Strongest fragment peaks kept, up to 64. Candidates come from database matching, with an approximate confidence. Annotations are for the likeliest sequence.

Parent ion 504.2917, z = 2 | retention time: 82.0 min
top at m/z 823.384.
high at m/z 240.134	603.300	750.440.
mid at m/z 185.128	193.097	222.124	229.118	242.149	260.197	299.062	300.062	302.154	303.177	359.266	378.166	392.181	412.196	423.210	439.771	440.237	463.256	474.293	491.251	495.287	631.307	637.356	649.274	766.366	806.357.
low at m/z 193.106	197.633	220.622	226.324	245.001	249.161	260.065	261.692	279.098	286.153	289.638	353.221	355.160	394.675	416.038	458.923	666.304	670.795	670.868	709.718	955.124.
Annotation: 260.197 (y2), 359.266 (y3), 474.293 (y4), 637.356 (y5), 750.440 (y6), 439.771 (y7 2+), 240.134 (b2-H2O), 353.221 (b3-H2O), 631.307 (b5-H2O), 495.287 (precursor-H2O 2+), 378.166 (int YDV), 392.181 (int IYD), 491.251 (int IYDV)
ID: EKIYDVIK, 99%
Modifications: none
Monoisotopic mass: 1006.5699 Da
Bonds covered: 6 of 7
Source protein: Trigger factor (tig, Q8KB57)
Protein positions: 403-410
Observed mass: 1006.569 Da
Order not fixed by the main ion series: I7-K8

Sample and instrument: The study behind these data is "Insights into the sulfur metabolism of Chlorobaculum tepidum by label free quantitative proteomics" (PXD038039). Sample: Chlorobaculum tepidum TLS. Proteolytic enzyme: trypsin. Ion dissociation was performed by HCD.